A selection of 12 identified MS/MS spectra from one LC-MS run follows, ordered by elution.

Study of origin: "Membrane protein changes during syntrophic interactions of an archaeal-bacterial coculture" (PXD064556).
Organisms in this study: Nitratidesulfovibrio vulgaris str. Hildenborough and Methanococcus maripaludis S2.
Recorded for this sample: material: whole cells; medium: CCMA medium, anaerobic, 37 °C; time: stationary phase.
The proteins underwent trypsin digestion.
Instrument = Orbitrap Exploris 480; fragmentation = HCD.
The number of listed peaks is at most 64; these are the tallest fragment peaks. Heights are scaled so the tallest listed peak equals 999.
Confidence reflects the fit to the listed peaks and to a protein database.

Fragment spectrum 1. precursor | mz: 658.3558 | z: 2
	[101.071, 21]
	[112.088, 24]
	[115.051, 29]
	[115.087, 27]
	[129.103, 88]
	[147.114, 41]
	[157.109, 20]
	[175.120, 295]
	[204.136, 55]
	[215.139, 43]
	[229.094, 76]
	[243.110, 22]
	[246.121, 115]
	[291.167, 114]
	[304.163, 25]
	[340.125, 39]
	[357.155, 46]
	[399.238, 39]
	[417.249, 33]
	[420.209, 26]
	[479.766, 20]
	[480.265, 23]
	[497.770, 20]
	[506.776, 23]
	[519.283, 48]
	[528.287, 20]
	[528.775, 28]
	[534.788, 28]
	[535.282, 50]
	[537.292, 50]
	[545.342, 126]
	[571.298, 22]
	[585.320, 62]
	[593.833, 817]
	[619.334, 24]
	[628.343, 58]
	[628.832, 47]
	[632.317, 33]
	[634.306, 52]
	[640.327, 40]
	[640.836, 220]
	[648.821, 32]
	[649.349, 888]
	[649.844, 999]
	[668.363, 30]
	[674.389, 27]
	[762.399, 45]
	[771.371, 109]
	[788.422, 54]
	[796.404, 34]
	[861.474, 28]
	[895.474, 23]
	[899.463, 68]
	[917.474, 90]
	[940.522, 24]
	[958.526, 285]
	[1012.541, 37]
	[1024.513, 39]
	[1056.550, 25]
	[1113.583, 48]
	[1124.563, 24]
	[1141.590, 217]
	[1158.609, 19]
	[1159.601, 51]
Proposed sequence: ELRENEKIER 0.99
Modifications: none
Calculated monoisotopic mass: 1314.6892 Da
Error: +6.0 ppm
Cleavages seen: 9 of 9
Source protein: Large ribosomal subunit protein eL19 (rpl19e, Q6LXD5)
Fragment ions:
y1: 175.120
y2: 304.163
y3: 417.249
y4: 545.342
y5: 674.389
y6: 788.422
y7: 917.474
y8 2+: 537.292
y9 2+: 593.833
b3: 399.238
b4: 528.287
b6: 771.371
b7: 899.463
b8: 1012.541
b8 2+: 506.776
b9: 1141.590
b9 2+: 571.298
y1-H2O: 157.109
y8-NH3: 1056.550
y8-NH3 2+: 528.775
y9-NH3 2+: 585.320
b8-H2O 2+: 497.770
b9-NH3: 1124.563
a2: 215.139
prec-H2O 2+: 649.349
prec-NH3 2+: 649.844
R-NH3 immonium: 112.088

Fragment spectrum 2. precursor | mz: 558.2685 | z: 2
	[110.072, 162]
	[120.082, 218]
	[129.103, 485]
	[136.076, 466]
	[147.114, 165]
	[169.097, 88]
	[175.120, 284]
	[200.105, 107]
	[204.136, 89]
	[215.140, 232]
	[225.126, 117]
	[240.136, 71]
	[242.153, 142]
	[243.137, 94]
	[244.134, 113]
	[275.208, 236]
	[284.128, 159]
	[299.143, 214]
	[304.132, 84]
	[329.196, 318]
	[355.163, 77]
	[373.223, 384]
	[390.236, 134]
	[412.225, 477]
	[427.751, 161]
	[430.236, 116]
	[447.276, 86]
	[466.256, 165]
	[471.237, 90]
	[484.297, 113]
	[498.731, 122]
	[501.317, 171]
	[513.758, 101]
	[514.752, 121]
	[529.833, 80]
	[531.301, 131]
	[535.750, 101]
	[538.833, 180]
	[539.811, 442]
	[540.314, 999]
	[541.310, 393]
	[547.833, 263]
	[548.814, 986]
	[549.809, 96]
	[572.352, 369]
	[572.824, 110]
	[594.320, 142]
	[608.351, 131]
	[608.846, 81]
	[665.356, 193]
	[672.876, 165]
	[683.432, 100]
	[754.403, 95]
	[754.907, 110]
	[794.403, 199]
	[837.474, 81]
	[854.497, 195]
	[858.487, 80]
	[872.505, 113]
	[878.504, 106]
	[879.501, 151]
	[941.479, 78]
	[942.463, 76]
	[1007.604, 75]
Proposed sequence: SSFEAQHPGR 0.99
Modifications: none
Calculated monoisotopic mass: 1114.5156 Da
Error: +6.2 ppm
Cleavages seen: 8 of 9
Source protein: DNA-directed RNA polymerase subunit beta' (rpoC, Q727C6)
Fragment ions:
y1: 175.120
y3: 329.196
y4: 466.256
y5: 594.320
y6: 665.356
y7: 794.403
y8: 941.479
y8 2+: 471.237
y9 2+: 514.752
b3-H2O: 304.132
H immonium: 110.072
F immonium: 120.082

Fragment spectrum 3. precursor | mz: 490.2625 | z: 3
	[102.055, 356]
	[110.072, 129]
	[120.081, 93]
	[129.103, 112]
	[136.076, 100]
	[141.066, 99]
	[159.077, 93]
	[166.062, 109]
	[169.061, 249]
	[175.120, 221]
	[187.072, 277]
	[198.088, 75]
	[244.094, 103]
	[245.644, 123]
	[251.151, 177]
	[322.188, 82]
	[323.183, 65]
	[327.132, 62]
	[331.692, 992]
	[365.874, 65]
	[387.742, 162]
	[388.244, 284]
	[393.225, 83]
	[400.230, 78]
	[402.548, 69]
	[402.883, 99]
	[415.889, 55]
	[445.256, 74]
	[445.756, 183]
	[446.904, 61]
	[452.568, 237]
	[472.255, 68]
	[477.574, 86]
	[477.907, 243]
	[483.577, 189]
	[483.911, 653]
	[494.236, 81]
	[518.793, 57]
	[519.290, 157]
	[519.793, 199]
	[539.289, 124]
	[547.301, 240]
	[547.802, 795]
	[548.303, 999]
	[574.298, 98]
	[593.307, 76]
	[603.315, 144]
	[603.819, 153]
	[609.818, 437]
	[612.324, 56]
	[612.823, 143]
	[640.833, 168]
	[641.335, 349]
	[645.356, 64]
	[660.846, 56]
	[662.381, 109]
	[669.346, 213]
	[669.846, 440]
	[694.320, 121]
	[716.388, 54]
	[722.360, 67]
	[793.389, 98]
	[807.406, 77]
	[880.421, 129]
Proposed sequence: IHAQELDPAYRR 0.90
Modifications: none
Calculated monoisotopic mass: 1467.7583 Da
Error: +5.0 ppm
Cleavages seen: 5 of 11
Source protein: Pyridine nucleotide-disulfide oxidoreductase (DVU_1772, Q72B66)
Fragment ions:
y1: 175.120
y5: 662.381
y5 2+: 331.692
y9 2+: 574.298
y10 2+: 609.818
y11 3+: 452.568
b2: 251.151
b3: 322.188
b7: 807.406
y5-NH3: 645.356
y11-H2O 2+: 669.346
E immonium: 102.055
H immonium: 110.072
Y immonium: 136.076

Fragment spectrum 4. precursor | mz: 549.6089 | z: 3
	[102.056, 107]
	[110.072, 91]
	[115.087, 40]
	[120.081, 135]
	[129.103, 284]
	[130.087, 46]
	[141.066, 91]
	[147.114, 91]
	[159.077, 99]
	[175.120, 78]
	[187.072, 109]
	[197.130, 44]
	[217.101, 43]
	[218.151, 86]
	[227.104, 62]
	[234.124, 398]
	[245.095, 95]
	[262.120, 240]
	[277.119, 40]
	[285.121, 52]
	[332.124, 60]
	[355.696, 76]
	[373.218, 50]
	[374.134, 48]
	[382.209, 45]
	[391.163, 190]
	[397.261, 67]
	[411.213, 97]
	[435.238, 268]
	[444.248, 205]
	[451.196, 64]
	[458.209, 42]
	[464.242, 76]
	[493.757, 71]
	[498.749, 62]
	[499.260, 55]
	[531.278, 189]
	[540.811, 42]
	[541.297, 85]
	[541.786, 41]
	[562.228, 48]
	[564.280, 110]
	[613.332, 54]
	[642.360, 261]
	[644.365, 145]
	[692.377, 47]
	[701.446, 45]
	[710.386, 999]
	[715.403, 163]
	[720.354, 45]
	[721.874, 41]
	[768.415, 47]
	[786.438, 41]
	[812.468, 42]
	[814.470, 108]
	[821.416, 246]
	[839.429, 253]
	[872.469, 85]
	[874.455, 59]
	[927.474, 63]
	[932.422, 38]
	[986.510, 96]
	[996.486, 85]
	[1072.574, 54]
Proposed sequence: ADEMKAQSAALSPEAK 0.99
Modifications: none
Calculated monoisotopic mass: 1645.7981 Da
Error: +4.1 ppm
Cleavages seen: 9 of 15
Source protein: Outer membrane protein OmpH, putative (DVU_2370, Q729I1)
Fragment ions:
y1: 147.114
y2: 218.151
y4: 444.248
y5: 531.278
y6: 644.365
y7: 715.403
y8: 786.438
y11: 1072.574
b2: 187.072
b9: 932.422
y1-H2O: 129.103
y1-NH3: 130.087
y14-H2O 2+: 721.874
a2: 159.077
E immonium: 102.056

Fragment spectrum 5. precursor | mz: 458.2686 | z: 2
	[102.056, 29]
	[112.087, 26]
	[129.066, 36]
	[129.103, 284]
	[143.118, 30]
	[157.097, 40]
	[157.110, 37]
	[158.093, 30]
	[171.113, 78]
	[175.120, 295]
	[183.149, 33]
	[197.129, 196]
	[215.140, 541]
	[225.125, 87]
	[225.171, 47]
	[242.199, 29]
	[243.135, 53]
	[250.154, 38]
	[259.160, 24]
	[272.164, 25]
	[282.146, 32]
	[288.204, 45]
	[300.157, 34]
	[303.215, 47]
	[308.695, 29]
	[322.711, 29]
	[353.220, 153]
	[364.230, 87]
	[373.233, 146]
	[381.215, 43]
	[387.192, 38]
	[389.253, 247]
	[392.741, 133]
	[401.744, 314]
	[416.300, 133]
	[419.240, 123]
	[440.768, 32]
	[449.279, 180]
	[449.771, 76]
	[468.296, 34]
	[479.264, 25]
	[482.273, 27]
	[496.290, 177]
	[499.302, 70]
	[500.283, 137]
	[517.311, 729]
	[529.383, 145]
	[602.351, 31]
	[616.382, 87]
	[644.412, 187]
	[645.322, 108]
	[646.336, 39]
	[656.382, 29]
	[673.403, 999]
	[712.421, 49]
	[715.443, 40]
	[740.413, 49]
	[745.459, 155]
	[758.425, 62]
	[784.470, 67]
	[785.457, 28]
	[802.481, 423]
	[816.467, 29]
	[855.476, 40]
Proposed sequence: EIGVQTIR 0.99
Modifications: none
Calculated monoisotopic mass: 914.5185 Da
Error: +4.5 ppm
Cleavages seen: 6 of 7
Source protein: 4-hydroxy-tetrahydrodipicolinate reductase (dapB, Q72BM6)
Fragment ions:
y1: 175.120
y2: 288.204
y3: 389.253
y4: 517.311
y4 2+: 259.160
y5: 616.382
y5 2+: 308.695
y6: 673.403
b2: 243.135
b3: 300.157
y1-H2O: 157.110
y1-NH3: 158.093
y4-H2O: 499.302
y4-NH3: 500.283
y4-H2O 2+: 250.154
y6-NH3: 656.382
b2-H2O: 225.125
b3-H2O: 282.146
b4-H2O: 381.215
a1: 102.056
a2: 215.140
a3: 272.164
internal-GV-CO: 129.103
internal-GV: 157.097
R-NH3 immonium: 112.087
Probably co-isolated: LGTDLLKR, charge 2, m/z 458.29; its peaks: b2 171.113, y2 303.215, b4 387.192, y3 416.300, y4 529.383, y5 644.412, y6 745.459, y7 802.481

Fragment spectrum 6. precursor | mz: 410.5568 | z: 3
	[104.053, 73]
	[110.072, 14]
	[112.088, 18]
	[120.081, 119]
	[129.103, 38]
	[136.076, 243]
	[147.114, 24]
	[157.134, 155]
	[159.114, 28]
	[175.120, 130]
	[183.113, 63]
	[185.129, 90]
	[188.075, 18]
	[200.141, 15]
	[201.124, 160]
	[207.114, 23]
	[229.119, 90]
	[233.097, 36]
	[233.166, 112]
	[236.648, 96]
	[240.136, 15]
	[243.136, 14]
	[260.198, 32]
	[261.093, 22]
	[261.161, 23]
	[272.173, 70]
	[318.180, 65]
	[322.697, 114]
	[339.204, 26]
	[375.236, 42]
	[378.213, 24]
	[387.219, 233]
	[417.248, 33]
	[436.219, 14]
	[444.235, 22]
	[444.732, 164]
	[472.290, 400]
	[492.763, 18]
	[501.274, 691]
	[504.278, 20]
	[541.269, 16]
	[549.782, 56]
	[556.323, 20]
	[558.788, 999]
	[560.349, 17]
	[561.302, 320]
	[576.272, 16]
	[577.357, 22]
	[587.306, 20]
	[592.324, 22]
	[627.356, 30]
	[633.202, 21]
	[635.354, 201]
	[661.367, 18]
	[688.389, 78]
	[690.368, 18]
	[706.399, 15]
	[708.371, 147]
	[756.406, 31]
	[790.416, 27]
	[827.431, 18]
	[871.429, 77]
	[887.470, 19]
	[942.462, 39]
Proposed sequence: LDLDEARLER 0.99
Modifications: none
Calculated monoisotopic mass: 1228.6412 Da
Error: +6.0 ppm
Cleavages seen: 7 of 9
Source protein: Aspartyl/glutamyl-tRNA(Asn/Gln) amidotransferase subunit C (gatC, Q72DX0)
Fragment ions:
y1: 175.120
y3: 417.248
y5 2+: 322.697
y6 2+: 387.219
y7 2+: 444.732
y8 2+: 501.274
y9 2+: 558.788
b2: 229.119
y4-NH3: 556.323
y5-NH3: 627.356
y6-NH3: 756.406
y6-H2O 2+: 378.213
y7-NH3: 871.429
y7-NH3 2+: 436.219
y8-NH3 2+: 492.763
y9-H2O 2+: 549.782
a2: 201.124
internal-LE: 243.136
R-NH3 immonium: 112.088

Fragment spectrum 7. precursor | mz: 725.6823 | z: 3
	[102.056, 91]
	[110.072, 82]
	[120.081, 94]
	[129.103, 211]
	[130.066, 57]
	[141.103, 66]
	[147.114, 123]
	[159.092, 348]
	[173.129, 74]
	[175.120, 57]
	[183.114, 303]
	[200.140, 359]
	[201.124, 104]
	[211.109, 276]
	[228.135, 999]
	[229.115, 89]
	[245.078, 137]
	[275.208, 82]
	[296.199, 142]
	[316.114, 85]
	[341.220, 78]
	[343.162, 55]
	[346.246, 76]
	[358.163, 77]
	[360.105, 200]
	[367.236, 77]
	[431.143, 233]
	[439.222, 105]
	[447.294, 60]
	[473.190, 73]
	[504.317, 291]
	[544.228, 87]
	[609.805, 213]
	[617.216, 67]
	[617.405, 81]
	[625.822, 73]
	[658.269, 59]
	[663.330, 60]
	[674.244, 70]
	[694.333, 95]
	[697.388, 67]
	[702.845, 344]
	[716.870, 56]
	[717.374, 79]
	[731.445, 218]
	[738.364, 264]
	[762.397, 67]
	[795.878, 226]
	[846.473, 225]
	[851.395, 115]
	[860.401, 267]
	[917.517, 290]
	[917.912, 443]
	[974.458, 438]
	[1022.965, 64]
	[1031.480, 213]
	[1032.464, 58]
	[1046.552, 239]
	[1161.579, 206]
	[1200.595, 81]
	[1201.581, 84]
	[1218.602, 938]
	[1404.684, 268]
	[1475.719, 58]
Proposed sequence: LNLDEDAWGDEADNLGTAKK 0.99
Modifications: none
Calculated monoisotopic mass: 2174.0128 Da
Error: +5.7 ppm
Cleavages seen: 19 of 19
Source protein: Porin (DVU_0273, Q72FE1)
Fragment ions:
y1: 147.114
y2: 275.208
y3: 346.246
y4: 447.294
y5: 504.317
y6: 617.405
y7: 731.445
y8: 846.473
y9: 917.517
y10: 1046.552
y11: 1161.579
y12: 1218.602
y12 2+: 609.805
y13: 1404.684
y13 2+: 702.845
y14: 1475.719
y14 2+: 738.364
y15 2+: 795.878
y16 2+: 860.401
y17 2+: 917.912
y18 2+: 974.458
y19 2+: 1031.480
b2: 228.135
b3: 341.220
y1-H2O: 129.103
y12-H2O: 1200.595
y12-NH3: 1201.581
y13-NH3 2+: 694.333
y16-H2O 2+: 851.395
y19-NH3 2+: 1022.965
b2-NH3: 211.109
b4-NH3: 439.222
a2: 200.140
internal-DE: 245.078
internal-EDA: 316.114
internal-NLD: 343.162
internal-LDE: 358.163
internal-DED: 360.105
internal-DEDA: 431.143
internal-LDED: 473.190
E immonium: 102.056
W immonium: 159.092

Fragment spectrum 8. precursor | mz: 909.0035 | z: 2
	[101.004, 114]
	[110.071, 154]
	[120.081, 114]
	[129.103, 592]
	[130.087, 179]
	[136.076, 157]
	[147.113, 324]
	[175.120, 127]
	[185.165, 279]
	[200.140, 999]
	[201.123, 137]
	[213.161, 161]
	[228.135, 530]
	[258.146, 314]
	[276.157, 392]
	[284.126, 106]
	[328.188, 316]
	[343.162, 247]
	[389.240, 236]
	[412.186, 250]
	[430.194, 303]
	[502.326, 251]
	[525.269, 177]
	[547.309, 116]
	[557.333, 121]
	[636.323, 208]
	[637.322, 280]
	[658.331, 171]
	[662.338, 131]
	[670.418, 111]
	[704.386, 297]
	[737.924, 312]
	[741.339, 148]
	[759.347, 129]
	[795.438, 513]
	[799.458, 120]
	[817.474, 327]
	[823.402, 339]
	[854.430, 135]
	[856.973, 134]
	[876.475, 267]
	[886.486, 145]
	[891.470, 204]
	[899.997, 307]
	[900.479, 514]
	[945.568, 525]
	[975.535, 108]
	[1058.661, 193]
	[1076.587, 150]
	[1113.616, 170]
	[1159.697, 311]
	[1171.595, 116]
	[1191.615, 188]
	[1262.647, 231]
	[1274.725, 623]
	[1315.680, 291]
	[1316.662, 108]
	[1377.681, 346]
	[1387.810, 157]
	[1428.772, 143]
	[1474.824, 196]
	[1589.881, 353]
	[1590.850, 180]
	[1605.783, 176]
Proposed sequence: NIDSIDTIKLSDIIEK 0.99
Modifications: none
Calculated monoisotopic mass: 1815.9830 Da
Error: +5.2 ppm
Cleavages seen: 13 of 15
Source protein: Replication factor A1 (MMP0122, Q6M0Z6)
Fragment ions:
y1: 147.113
y2: 276.157
y3: 389.240
y4: 502.326
y6: 704.386
y7: 817.474
y8: 945.568
y9: 1058.661
y10: 1159.697
y11: 1274.725
y12: 1387.810
y13: 1474.824
y13 2+: 737.924
y14: 1589.881
y14 2+: 795.438
b2: 228.135
b3: 343.162
b4: 430.194
b7: 759.347
b10: 1113.616
b12: 1315.680
b13: 1428.772
y1-H2O: 129.103
y1-NH3: 130.087
y2-H2O: 258.146
y7-H2O: 799.458
b4-H2O: 412.186
b5-H2O: 525.269
b7-H2O: 741.339
b8-H2O: 854.430
a2: 200.140
prec-H2O 2+: 899.997
prec-NH3 2+: 900.479
internal-SI: 201.123
Probably co-isolated: IVDIDADTVTLDLGETK, charge 2, m/z 909.48; its peaks: b2 213.161, b3 328.188, y5 547.309, y6 662.338, y8 876.475, y9 975.535, y10 1076.587, y11 1191.615, y12 1262.647, y13 1377.681, y15 1605.783

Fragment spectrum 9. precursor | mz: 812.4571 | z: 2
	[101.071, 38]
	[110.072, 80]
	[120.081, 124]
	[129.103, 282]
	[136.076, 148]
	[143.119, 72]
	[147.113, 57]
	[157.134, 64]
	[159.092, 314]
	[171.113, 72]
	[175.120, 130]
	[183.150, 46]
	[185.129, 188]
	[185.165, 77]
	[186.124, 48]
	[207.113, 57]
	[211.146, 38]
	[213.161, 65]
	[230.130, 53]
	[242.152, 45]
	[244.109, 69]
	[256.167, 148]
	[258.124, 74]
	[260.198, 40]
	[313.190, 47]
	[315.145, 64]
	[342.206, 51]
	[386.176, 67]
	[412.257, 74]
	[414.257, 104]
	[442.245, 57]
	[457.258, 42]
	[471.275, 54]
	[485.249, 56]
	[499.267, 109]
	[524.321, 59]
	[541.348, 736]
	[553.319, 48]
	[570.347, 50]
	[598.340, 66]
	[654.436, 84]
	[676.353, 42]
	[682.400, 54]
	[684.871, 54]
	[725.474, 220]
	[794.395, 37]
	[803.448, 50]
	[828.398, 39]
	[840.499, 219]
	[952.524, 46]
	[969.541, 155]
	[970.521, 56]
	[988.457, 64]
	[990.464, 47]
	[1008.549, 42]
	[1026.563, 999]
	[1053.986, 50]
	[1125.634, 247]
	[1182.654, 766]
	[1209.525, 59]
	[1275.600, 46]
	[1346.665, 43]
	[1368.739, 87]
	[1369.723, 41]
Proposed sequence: LAAWGVGEDAIPGLVR 0.90
Modifications: none
Calculated monoisotopic mass: 1622.8780 Da
Error: +13.3 ppm
Cleavages seen: 11 of 15
Source protein: Alcohol dehydrogenase, iron-containing (DVU_2905, Q727F0)
Fragment ions:
y1: 175.120
y5: 541.348
y6: 654.436
y7: 725.474
y8: 840.499
y9: 969.541
y10: 1026.563
y11: 1125.634
y12: 1182.654
y13: 1368.739
y13 2+: 684.871
b2: 185.129
b3: 256.167
b4: 442.245
b5: 499.267
b6: 598.340
y5-NH3: 524.321
y10-H2O: 1008.549
y13-NH3 2+: 676.353
a2: 157.134
a5: 471.275
a6: 570.347
prec-H2O 2+: 803.448
internal-GL-CO: 143.119
internal-GL: 171.113
internal-IP-CO: 183.150
internal-LV-CO: 185.165
internal-IP: 211.146
internal-LV: 213.161
internal-AW-CO: 230.130
internal-WG: 244.109
internal-AW: 258.124
internal-AWG: 315.145
W immonium: 159.092

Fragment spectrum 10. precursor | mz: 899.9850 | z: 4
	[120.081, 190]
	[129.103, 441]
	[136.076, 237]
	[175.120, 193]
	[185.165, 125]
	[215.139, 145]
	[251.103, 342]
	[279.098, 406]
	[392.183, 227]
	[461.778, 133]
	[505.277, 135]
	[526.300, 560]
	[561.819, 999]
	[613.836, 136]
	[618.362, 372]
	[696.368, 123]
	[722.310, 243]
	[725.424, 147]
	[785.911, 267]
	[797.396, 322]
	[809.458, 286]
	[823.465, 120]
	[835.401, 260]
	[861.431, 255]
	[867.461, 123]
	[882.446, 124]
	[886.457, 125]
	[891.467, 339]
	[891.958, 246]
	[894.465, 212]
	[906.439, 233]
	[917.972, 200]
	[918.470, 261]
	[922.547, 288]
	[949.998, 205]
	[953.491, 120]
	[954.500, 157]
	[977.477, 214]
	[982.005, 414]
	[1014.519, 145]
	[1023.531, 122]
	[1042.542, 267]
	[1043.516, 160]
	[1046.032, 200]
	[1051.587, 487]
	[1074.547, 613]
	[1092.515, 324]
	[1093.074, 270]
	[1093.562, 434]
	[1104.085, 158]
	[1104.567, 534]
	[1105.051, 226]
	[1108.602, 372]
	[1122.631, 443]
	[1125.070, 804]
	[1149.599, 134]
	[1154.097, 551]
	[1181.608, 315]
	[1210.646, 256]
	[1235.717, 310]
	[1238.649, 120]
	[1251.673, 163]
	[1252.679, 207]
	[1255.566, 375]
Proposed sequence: IANRPLTGVEALITGQGALQGYM[Oxidation]PPFVGTPAERR 0.90
Modifications: oxidation on M23
Calculated monoisotopic mass: 3595.8933 Da
Error: +4.9 ppm
Cleavages seen: 14 of 33
Source protein: Cytochrome c family protein (DVU_2484, Q728W8)
Fragment ions:
y1: 175.120
y11 2+: 613.836
y14 2+: 797.396
y15 2+: 861.431
y16 2+: 917.972
y17 2+: 953.491
y18 2+: 982.005
y19 2+: 1046.032
y20 2+: 1074.547
y21 2+: 1125.070
y22 2+: 1181.608
b9: 922.547
b9 2+: 461.778
b10: 1051.587
b10 2+: 526.300
b11: 1122.631
b11 2+: 561.819
b12: 1235.717
b12 2+: 618.362
b14 2+: 725.424
y18-CH4SO 2+: 949.998
y20-CH4SO 2+: 1042.542
y21-CH4SO 2+: 1093.074
b16-NH3 2+: 809.458
internal-LT: 215.139
F immonium: 120.081
Y immonium: 136.076
y16 2+ M+1: 918.470

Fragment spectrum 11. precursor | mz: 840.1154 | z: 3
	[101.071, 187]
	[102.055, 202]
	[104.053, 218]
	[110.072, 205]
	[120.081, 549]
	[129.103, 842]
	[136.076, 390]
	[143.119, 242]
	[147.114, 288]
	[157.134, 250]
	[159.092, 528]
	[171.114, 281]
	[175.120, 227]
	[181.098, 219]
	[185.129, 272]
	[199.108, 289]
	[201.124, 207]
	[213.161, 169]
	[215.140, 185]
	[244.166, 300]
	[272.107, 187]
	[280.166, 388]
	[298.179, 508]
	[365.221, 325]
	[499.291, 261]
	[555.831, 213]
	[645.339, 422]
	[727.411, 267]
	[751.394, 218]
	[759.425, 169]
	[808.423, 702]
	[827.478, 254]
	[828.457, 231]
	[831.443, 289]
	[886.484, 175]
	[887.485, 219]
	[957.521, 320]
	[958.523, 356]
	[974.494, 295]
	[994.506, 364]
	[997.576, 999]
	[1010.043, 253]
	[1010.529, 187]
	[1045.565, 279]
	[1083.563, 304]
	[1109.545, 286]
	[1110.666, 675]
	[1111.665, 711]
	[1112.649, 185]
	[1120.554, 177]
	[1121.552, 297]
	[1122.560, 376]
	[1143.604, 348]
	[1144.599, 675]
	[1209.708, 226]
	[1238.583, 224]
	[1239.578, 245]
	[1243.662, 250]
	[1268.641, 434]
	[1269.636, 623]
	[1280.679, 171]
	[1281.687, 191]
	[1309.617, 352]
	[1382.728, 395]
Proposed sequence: VIRELSELGLVAEDWGGDTIFAK 0.99
Modifications: none
Calculated monoisotopic mass: 2517.3115 Da
Error: +5.1 ppm
Cleavages seen: 12 of 22
Source protein: Translation initiation factor IF-2 (infB, Q72ER1)
Fragment ions:
y1: 147.114
y3: 365.221
y7: 751.394
y8: 808.423
y9: 994.506
y10: 1109.545
y11: 1238.583
y12: 1309.617
b2: 213.161
b7: 827.478
b9: 997.576
b9 2+: 499.291
b10: 1110.666
b10 2+: 555.831
b11: 1209.708
y1-H2O: 129.103
y2-NH3: 201.124
y21-H2O 2+: 1144.599
E immonium: 102.055
F immonium: 120.081
W immonium: 159.092
b10 M+1: 1111.665
y11 M+1: 1239.578
Probably co-isolated: GTMFVWAQIPEPFR, charge 2, m/z 839.93; its peaks: y1 175.120, y5 645.339, y7 886.484, y8 957.521, y9 1143.604

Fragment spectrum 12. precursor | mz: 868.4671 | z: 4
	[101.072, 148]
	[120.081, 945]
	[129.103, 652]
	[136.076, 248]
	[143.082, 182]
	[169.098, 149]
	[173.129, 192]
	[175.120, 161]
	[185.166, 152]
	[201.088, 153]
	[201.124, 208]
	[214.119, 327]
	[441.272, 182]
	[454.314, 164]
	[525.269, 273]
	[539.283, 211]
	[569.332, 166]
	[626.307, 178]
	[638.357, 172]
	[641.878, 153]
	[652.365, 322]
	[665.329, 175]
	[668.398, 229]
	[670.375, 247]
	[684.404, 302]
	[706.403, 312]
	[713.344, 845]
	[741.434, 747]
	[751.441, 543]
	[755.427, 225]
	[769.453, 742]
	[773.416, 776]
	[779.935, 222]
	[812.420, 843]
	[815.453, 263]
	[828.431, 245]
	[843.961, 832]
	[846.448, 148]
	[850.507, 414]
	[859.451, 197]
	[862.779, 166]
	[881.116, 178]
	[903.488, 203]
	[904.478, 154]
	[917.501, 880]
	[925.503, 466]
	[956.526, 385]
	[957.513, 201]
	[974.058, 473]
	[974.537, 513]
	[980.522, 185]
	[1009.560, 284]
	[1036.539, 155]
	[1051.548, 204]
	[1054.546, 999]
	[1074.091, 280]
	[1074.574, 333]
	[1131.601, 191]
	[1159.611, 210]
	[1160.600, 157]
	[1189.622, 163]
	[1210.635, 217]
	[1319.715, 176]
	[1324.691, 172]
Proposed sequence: RALLSATDKGGLVEFAGFLAENGVELVSTGGTYK 0.99
Modifications: none
Calculated monoisotopic mass: 3469.8093 Da
Error: +8.6 ppm
Cleavages seen: 16 of 33
Source protein: IMP cyclohydrolase, putative (DVU_3235, Q726C1)
Fragment ions:
y5: 525.269
y7: 713.344
y8: 812.420
y9: 925.503
y10: 1054.546
y12: 1210.635
y13: 1324.691
b4: 454.314
b13 2+: 641.878
b14 2+: 706.403
b15 2+: 779.935
b16 2+: 815.453
b17 2+: 843.961
b18 2+: 917.501
b20 2+: 1009.560
b21 2+: 1074.091
b23 2+: 1159.611
b23 3+: 773.416
y1-H2O: 129.103
y10-H2O: 1036.539
internal-LS-CO: 173.129
internal-AE: 201.088
internal-LS: 201.124
internal-VELV: 441.272
F immonium: 120.081
Y immonium: 136.076